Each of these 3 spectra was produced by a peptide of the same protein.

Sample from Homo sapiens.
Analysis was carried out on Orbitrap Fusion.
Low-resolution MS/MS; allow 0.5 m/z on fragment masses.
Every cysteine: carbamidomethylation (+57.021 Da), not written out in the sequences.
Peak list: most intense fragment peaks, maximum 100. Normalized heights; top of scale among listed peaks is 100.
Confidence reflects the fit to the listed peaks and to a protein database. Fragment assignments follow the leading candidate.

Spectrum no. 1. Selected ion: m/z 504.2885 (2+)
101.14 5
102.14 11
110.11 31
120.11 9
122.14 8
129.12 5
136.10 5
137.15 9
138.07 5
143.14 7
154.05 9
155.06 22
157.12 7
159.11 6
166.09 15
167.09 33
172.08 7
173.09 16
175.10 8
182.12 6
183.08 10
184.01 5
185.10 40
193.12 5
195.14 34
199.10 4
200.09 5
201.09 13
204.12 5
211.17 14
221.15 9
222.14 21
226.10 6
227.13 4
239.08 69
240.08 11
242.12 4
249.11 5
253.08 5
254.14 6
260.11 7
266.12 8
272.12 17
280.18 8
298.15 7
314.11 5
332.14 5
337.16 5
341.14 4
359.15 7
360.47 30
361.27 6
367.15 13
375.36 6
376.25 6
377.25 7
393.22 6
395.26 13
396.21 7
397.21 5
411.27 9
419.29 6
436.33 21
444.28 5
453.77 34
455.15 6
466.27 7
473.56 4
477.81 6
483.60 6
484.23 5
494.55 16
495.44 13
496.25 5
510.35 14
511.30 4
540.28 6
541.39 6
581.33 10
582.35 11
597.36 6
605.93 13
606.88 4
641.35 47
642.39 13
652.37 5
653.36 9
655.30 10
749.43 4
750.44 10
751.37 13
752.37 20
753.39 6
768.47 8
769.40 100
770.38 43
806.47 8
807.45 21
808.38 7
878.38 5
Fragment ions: 110.11 is imm. H; 167.09 is y1-H2O; 185.10 is y1; 211.17 is a2; 221.15 is b2-H2O; 239.08 is b2; 280.18 is y2-H2O; 298.15 is y2; 367.15 is b3; 393.22 is y3-H2O; 411.27 is y3; 453.77 is y7++; 510.35 is y4; 511.30 is y4 isotope; 597.36 is b5; 641.35 is y5; 642.39 is y5 isotope; 752.37 is y6-NH3; 753.39 is y6-NH3 isotope; 769.40 is y6; 770.38 is y6 isotope; 806.47 is b7-NH3
Likeliest peptide: THQMVLLR(+10.01) - very strong, 99%

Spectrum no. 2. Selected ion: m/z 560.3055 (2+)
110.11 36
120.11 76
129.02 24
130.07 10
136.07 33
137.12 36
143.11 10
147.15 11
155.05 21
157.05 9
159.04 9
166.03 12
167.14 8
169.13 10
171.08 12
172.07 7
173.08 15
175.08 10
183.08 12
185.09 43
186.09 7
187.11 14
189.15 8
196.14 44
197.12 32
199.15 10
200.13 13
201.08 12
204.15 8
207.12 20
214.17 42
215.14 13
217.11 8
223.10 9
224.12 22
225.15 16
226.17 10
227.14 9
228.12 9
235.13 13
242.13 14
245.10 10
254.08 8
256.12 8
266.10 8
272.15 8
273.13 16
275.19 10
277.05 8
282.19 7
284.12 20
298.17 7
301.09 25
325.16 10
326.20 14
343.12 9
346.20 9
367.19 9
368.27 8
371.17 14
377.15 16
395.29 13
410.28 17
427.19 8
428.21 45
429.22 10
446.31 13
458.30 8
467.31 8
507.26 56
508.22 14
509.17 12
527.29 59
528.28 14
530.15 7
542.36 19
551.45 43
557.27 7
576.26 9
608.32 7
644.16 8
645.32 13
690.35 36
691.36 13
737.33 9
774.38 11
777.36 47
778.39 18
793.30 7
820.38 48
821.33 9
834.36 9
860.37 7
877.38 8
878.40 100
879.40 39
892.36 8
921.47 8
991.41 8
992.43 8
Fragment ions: 136.07 is imm. Y; 185.09 is y1; 214.17 is a2; 224.12 is b2-H2O; 242.13 is b2; 284.12 is y2; 325.16 is b3-H2O; 326.20 is b3-NH3; 343.12 is b3; 371.17 is y3; 428.21 is y4; 429.22 is y4 isotope; 527.29 is y5; 528.28 is y5 isotope; 551.45 is parent-H2O++; 576.26 is b5-NH3; 690.35 is y6; 691.36 is y6 isotope; 777.36 is y7; 778.39 is y7 isotope; 860.37 is y8-H2O; 878.40 is y8; 879.40 is y8 isotope; 991.41 is y9
Likeliest peptide: QLTSYVGSVR(+10.01) - very strong, 99%

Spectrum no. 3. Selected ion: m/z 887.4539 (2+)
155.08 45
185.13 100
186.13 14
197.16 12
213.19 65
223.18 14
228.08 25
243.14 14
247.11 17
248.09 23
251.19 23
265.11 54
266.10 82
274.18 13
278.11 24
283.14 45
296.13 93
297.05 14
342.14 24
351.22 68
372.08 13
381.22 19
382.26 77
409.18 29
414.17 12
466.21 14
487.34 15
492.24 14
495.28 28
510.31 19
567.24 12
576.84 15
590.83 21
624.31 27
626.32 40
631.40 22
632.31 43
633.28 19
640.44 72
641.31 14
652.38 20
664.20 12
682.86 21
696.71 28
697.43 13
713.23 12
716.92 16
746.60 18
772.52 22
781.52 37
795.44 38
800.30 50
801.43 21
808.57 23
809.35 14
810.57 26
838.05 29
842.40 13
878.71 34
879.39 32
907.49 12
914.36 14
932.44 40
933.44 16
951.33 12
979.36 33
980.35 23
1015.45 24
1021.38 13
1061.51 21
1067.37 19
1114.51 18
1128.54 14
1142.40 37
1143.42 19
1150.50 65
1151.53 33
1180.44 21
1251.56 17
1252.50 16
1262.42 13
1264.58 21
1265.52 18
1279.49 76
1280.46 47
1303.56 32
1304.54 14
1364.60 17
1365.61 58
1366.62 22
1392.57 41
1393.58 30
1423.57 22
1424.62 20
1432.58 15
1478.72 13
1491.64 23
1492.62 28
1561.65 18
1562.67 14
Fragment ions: 155.08 is y1; 185.13 is a2; 213.19 is b2; 265.11 is y2-H2O; 266.10 is y2-NH3; 283.14 is y2; 342.14 is b3; 382.26 is y3; 495.28 is y4; 567.24 is b5-H2O; 632.31 is y5; 633.28 is y5 isotope; 640.44 is b10++; 652.38 is y10++; 713.23 is b6; 716.92 is y11++; 781.52 is y12++; 795.44 is y6; 838.05 is y13++; 842.40 is b7; 878.71 is parent-H2O++; 879.39 is parent-NH3++; 932.44 is y7; 933.44 is y7 isotope; 951.33 is a8; 979.36 is b8; 980.35 is b8 isotope; 1061.51 is y8; 1142.40 is b9; 1143.42 is b9 isotope; 1262.42 is b10-NH3; 1279.49 is b10; 1280.46 is b10 isotope; 1303.56 is y10; 1304.54 is y10 isotope; 1364.60 is a11; 1392.57 is b11; 1393.58 is b11 isotope; 1432.58 is y11; 1491.64 is b12; 1561.65 is y12; 1562.67 is y12 isotope
Likeliest peptide: VLEENQEHYHIVQK(+8.01) - very strong, 99%

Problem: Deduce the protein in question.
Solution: Nuclear pore complex protein Nup107 (NUP107, P57740).

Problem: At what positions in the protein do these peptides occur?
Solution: QLTSYVGSVR (308-317), VLEENQEHYHIVQK (504-517), THQMVLLR (843-850).

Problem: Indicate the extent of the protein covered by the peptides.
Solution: 32 of 925 amino acid residues (3%).